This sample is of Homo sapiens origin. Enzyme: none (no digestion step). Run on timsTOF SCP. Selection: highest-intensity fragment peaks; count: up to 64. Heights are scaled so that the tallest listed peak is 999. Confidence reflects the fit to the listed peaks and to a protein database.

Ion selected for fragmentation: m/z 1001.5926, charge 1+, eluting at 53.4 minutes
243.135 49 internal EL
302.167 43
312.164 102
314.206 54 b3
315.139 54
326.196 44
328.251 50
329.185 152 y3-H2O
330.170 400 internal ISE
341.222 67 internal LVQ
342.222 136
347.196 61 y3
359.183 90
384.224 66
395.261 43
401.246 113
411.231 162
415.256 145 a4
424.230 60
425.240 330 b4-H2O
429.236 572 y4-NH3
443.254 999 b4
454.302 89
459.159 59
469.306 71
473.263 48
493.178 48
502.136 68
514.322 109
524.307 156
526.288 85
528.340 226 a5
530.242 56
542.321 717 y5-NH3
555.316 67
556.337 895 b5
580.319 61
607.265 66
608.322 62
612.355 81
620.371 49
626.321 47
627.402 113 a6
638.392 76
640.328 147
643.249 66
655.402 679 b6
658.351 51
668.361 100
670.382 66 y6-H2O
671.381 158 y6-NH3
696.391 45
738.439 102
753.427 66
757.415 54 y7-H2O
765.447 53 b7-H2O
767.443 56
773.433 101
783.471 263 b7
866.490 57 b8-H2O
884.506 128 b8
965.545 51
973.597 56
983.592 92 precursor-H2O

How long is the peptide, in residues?
It has 9 residues.

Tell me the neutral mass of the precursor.
First m/z − 1.00728, then × 1: 1000.585 Da.

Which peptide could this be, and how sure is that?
{"IISELVQTV": 0.99}

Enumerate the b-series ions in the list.
b3, b4, b5, b6, b7 and b8.

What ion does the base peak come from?
m/z 443.254 is assigned as b4, that is, the first 4 residues (IISE), charge 1+.